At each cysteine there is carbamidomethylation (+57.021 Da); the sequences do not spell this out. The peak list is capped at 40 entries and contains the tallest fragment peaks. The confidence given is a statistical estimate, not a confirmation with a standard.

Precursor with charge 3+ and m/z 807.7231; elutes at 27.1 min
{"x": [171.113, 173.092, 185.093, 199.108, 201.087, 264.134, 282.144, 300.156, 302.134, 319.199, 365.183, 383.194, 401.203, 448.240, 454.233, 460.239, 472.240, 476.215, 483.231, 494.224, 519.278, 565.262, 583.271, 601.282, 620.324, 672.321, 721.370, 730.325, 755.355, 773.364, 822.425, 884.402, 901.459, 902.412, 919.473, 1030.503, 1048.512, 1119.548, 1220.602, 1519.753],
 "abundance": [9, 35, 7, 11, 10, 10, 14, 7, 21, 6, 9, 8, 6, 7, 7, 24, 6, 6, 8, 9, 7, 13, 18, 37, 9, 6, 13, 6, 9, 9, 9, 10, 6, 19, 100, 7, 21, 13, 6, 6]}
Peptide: TAEPTTTAEPTTTAEPTTTAEATK
Confidence: 99%
Could also be: none close
Modifications: none | Elemental formula: C100H165N25O44 | Mass error: +1.3 ppm | Explained intensity: 84% | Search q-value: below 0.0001 | Neutral mass: 2420.147 Da | Stretches of unproven order: T1-A2, P4-T6, T7-A8, P10-T12, A22-K24
Annotation: 171.11 -> int(PT-28), 173.09 -> b2, 199.11 -> int(PT), 201.09 -> int(AE), 282.14 -> int(PTT-18), 300.16 -> int(PTT), 302.13 -> b3, 319.20 -> y3, 401.20 -> int(PTTT), 448.24 -> y4, 460.24 -> y9^2, 472.24 -> int(PTTTA), 519.28 -> y5, 583.27 -> b6-18, 601.28 -> b6, 620.32 -> y6, 721.37 -> y7, 755.36 -> b8-18, 773.36 -> b8, 822.43 -> y8, 884.40 -> b9-18, 901.46 -> y9-18, 902.41 -> b9, 919.47 -> y9, 1030.50 -> y10-18, 1048.51 -> y10, 1119.55 -> y11, 1220.60 -> y12, 1519.75 -> y15

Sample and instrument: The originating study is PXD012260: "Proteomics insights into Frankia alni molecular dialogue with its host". The sample analysed here came from Frankia alni ACN14a. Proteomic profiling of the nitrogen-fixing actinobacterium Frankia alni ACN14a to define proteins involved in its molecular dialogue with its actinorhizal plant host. Experimental condition: strain: ACN14a. The peptides come from proteins digested with trypsin. Instrument used: Q Exactive.